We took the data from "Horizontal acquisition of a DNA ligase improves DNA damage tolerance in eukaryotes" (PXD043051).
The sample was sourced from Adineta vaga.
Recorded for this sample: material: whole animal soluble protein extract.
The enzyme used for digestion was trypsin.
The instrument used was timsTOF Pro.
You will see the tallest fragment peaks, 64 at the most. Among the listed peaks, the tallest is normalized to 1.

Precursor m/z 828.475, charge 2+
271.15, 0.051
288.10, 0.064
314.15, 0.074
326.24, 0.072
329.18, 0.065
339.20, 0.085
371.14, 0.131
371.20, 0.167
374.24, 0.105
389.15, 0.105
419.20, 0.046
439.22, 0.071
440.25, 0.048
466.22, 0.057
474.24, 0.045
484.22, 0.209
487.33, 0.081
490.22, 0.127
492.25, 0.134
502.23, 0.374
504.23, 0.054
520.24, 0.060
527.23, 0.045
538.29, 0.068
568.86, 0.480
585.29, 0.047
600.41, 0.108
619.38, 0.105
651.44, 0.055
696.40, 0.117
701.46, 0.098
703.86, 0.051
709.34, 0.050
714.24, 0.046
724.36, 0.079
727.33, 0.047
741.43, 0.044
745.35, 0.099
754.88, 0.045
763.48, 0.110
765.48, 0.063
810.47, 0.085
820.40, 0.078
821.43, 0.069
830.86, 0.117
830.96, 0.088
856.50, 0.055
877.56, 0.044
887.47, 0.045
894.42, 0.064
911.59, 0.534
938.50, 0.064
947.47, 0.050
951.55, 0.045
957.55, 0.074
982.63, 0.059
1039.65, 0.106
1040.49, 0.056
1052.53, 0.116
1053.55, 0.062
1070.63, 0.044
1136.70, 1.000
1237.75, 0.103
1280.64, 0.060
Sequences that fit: {"ISMSTPGAPITLILNK": 0.99}
Calculated mass: 1654.9328 Da
Bonds covered: 9 of 15
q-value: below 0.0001
Precursor neutral mass: 1654.935 Da
Order not fixed by the main ion series: I1-S4, P9-I10, L14-K16
Peak annotations: y11 at 1136.70 | y8 at 911.59 | y11^2 at 568.86 | b5-H2O at 502.23 | a5 at 492.25 | y5 at 600.41 | y10 at 1039.65 | y3 at 374.24 | y12^2 at 619.38 | y12 at 1237.75 | b8 at 745.35 | y6 at 701.46 | internal GAPI at 339.20 | y4 at 487.33 | b3-H2O at 314.15 | b5 at 520.24 | y9 at 982.63 | internal PITLIL at 651.44 | b4 at 419.20